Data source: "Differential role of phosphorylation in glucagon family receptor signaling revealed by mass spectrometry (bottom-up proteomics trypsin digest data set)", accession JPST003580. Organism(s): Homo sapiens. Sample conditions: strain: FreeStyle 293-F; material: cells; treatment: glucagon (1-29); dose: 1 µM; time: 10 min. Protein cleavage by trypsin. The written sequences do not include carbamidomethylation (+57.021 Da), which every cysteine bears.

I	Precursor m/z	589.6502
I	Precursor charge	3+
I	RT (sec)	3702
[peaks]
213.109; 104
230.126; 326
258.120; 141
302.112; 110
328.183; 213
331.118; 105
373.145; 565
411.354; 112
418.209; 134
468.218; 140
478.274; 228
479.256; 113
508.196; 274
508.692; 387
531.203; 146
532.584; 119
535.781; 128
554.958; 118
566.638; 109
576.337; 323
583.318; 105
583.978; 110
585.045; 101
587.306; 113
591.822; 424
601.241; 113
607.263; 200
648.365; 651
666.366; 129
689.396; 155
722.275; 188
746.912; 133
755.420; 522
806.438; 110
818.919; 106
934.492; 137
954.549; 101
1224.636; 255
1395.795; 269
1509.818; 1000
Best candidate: AWDVLLDHIQSAALSK
Probability: 90%
Modified residues: none; Elemental formula: C80H127N21O24; Intensity explained: 58%; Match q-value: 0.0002; Protein: Protein MON2 homolog (MON2, Q7Z3U7); Organism: Homo sapiens; Order not shown by the fragments: A1-W2, L6-D7, H8-Q10, S11-K16
Marked peaks: 230.126 a2, 258.120 b2, 302.112 int WD, 328.183 int DVL, 373.145 b3, 479.256 int LLDH, 576.337 y6, 583.318 y11-NH3++, 583.978 p-NH3+++, 587.306 b10-H2O++, 591.822 y11++, 648.365 y12++, 689.396 y13-NH3++, 746.912 y14-NH3++, 755.420 y14++, 954.549 y9, 1509.818 y14